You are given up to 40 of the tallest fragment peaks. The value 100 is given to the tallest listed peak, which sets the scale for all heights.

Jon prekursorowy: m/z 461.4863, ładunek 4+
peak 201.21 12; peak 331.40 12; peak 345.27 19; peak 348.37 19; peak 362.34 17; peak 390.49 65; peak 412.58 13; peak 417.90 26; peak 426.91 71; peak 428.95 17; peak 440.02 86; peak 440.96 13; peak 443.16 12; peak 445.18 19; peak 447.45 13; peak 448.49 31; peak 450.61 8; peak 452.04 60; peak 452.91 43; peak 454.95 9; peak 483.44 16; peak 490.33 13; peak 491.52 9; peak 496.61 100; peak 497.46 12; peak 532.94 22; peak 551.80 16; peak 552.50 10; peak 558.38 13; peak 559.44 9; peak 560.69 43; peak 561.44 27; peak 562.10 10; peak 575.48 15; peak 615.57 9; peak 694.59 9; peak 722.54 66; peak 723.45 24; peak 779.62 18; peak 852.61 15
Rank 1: SKGDGDYEIVPGLHIDK (90%)
Mods: none
Theoretical neutral mass: 1841.9159 Da
Error: +0.1 ppm
Precursor neutral mass: 1841.916 Da
Residues the ladder does not order: S1-G5, P11-K17
Assigned peaks:
* 362.34 = b7^2+
* 390.49 = y7^2+
* 417.90 = b8-H2O^2+
* 426.91 = b8^2+
* 428.95 = y11^3+
* 440.02 = y8^2+
* 445.18 = b5
* 483.44 = b9^2+
* 496.61 = y9^2+
* 532.94 = b10^2+
* 779.62 = y7
* 852.61 = b8

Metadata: Species sampled: Selaginella moellendorffii. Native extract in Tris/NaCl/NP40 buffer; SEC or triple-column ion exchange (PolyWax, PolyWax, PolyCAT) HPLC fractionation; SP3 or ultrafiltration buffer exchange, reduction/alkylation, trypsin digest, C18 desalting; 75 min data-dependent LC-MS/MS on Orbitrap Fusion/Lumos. Experimental condition: run type: fraction series; material: green tissue; extract: native protein extract, size exclusion chromatography; fraction: SEC fraction 23. Proteins were cut into peptides with trypsin. MS used: Orbitrap Fusion Lumos. Fragment tolerance: 0.5 m/z.